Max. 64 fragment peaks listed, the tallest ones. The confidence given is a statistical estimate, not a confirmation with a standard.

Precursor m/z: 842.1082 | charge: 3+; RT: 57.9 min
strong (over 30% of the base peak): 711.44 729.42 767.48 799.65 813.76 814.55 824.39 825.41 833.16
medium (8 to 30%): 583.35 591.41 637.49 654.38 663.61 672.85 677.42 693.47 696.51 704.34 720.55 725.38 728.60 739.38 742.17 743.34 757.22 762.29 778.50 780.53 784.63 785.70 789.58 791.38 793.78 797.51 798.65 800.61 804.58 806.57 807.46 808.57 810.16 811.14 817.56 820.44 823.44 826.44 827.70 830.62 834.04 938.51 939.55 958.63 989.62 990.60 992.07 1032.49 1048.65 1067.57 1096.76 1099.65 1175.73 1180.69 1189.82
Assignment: AGAQTLLTFRDVAIEFSLEEWK
Assignment confidence: very high
Not ruled out: none in contention
Formula: C116H178N28O35
Theoretical neutral mass: 2523.3009 Da
Error: +0.7 ppm
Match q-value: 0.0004
Neutral mass: 2523.303 Da
Fragment assignments: y4 (591.41) | b12²⁺ or b7-H2O (637.49) | b13²⁺ (672.85) | y5 (704.34) | b14²⁺ (729.42) | y6 (791.38) | y20³⁺ (799.65) | y7 (938.51) | y7 M+1 (939.55) | y16²⁺ (992.07) | y17²⁺ (1048.65) | y8 (1067.57) | b20²⁺ (1096.76) | y9 (1180.69) | b21²⁺ or y20-H2O²⁺ (1189.82)

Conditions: Conditions of this sample: run type: standard; material: synthetic tryptic peptide pool. Instrument: Orbitrap Fusion ETD; fragmentation: CID. Fragment tolerance: 0.5 m/z. Sample: chemically synthesised peptides.